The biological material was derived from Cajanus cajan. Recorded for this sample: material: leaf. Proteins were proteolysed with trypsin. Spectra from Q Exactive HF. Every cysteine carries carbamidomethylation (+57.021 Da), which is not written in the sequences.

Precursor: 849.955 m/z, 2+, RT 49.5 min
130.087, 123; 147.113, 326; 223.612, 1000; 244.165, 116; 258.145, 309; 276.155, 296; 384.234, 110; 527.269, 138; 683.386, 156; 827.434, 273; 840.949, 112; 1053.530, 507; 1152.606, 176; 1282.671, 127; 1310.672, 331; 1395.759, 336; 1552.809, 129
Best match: RINPTTSGPEVSALEK
Probability: 99%
Modified residues: none | Calculated monoisotopic mass: 1697.8948 Da | Share of listed intensity explained: 68% | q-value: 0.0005 | Precursor neutral mass: 1697.895 Da | Stretches of unproven order: R1-N3, P4-T6, S7-G8, P9-E10, S12-A13
Fragment annotation:
ion	m/z
y1-NH3	130.087
y1	147.113
y2-H2O	258.145
y2	276.155
b3	384.234
b10++	527.269
b6	683.386
b8	827.434
parent-H2O++	840.949
b10	1053.530
b11	1152.606
a13	1282.671
b13	1310.672
b15	1552.809